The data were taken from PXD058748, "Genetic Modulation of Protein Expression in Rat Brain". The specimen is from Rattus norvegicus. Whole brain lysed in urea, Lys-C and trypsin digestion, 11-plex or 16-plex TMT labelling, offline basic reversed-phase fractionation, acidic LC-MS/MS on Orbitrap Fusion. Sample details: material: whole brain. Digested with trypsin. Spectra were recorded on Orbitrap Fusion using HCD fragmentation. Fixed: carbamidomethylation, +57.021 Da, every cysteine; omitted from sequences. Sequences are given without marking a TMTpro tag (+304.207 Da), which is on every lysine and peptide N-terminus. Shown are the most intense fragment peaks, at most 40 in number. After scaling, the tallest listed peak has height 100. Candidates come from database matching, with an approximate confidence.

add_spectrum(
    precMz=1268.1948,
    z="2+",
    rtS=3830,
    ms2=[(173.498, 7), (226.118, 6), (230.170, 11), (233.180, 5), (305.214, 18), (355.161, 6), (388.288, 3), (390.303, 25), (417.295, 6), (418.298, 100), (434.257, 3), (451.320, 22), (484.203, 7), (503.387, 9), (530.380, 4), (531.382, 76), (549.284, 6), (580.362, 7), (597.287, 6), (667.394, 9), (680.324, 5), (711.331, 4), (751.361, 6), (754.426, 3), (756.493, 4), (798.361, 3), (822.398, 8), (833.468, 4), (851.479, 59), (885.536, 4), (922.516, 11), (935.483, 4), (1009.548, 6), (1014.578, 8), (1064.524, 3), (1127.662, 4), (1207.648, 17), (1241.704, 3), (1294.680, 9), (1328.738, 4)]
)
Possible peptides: {"IIPQEELNSPTSAPSSEK": "confident"}
Chemical formula: C98[13C]14H185N23[15N]4O38
Mass error: +1.0 ppm
Explained intensity: 85%
Bonds covered: 15 of 17
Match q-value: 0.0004
Species: Rattus norvegicus
Peaks accounted for: 418.298: b1, 531.382: b2, 851.479: y5, 390.303: a1, 451.320: y1, 305.214: cleaved tag, 1207.648: y9, 922.516: y6, 667.394: y3, 503.387: a2, 1294.680: y10, 1014.578: b6, 580.362: y2, 484.203: int PQEE, 355.161: int PQE, 1009.548: y7, 226.118: int PQ, 597.287: int PQEEL, 711.331: int PQEELN, 1328.738: b9, 833.468: y5-18, 1127.662: b7, 885.536: b5, 756.493: b4, 754.426: y4, 1241.704: b8